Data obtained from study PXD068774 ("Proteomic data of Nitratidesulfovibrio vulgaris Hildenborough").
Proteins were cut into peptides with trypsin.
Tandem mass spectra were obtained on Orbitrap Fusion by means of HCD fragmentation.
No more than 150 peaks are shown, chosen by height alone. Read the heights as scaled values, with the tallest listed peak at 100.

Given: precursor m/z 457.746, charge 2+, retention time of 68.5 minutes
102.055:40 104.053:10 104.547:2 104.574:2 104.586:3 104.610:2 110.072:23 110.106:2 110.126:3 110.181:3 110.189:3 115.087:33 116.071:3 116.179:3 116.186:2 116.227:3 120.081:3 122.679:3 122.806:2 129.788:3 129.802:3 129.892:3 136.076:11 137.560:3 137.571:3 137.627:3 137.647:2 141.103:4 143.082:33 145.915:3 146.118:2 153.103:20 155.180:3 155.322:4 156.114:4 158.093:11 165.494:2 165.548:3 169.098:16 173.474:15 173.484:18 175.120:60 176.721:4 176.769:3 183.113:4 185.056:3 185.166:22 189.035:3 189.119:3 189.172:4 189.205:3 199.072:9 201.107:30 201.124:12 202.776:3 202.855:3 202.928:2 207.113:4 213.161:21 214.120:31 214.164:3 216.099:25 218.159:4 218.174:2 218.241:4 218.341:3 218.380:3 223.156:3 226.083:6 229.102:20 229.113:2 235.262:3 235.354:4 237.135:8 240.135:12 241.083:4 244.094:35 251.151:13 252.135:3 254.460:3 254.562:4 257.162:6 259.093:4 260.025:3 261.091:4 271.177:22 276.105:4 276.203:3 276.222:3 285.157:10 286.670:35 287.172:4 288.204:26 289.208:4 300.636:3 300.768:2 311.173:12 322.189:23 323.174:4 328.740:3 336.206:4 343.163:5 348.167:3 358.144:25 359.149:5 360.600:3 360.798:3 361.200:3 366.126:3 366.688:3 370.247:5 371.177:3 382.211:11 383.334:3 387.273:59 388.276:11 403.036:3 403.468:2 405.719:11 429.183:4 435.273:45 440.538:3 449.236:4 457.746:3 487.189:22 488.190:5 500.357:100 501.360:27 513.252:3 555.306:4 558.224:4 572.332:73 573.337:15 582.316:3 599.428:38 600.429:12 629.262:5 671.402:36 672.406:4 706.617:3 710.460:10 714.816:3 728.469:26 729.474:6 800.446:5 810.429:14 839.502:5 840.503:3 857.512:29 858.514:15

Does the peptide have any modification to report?
Modifications to report: none.

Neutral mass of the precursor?
913.477 Da = 2 × (m/z − 1.00728).

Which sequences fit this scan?
1. NEVHIFR [0.99]

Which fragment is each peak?
mz,ion
175.12,y1
322.19,y2
435.27,y3
572.33,y4
286.67,y4^2
671.40,y5
336.21,y5^2
800.45,y6
244.09,b2
343.16,b3
158.09,y1-NH3
555.31,y4-NH3
226.08,b2-H2O
216.10,a2
449.24,precursor-NH3^2
457.75,precursor^2
102.06,imm E
110.07,imm H
120.08,imm F
287.17,y4^2 isotope
573.34,y4 isotope
672.41,y5 isotope

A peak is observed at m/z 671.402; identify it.
The ion y5 gives the peak at m/z 671.402; it corresponds to the last 5 residues (VHIFR), charge 1+.

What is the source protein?
Adenylyl-sulphate reductase, alpha subunit (aprA, Q72DT2), residues 217 to 223.

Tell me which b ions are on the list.
b2 and b3.

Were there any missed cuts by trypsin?
Count: 0.